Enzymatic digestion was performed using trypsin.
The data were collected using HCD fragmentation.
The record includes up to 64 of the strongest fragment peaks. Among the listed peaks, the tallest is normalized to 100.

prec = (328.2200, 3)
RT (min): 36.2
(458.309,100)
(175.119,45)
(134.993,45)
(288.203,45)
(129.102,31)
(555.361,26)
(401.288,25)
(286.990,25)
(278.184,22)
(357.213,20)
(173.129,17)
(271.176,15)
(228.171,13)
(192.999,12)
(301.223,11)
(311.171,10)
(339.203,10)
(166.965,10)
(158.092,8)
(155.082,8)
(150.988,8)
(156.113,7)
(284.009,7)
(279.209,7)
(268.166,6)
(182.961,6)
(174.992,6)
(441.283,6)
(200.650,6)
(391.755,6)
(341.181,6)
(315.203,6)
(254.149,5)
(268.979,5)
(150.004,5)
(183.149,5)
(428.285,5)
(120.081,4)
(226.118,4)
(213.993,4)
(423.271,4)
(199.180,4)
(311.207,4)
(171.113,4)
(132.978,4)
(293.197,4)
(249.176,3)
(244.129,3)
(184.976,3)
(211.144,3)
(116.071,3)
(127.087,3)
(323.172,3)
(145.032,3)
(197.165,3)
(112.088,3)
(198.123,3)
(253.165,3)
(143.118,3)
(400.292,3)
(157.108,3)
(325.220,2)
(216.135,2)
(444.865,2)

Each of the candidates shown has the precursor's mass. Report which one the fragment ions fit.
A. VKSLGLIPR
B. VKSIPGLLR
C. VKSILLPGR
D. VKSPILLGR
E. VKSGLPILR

B. Per candidate, the matched b and y ions number 6 for A, 9 for B, 6 for C, 4 for D and 5 for E.

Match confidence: 98%
Marked peaks: y1 (175.119), y2 (288.203), y3 (401.288), y4 (458.309), y5 (555.361), y5(2+) (278.184), b2 (228.171), b3 (315.203), b4 (428.285), y1-H2O (157.108), y1-NH3 (158.092), y2-NH3 (271.176), y4-NH3 (441.283), b2-NH3 (211.144), a4 (400.292), internal PG-CO (127.087), internal GL-CO (143.118), internal PG (155.082), internal GL (171.113), internal KS-H2O (198.123), internal KS (216.135), internal IPG (268.166), immonium R-NH3 (112.088)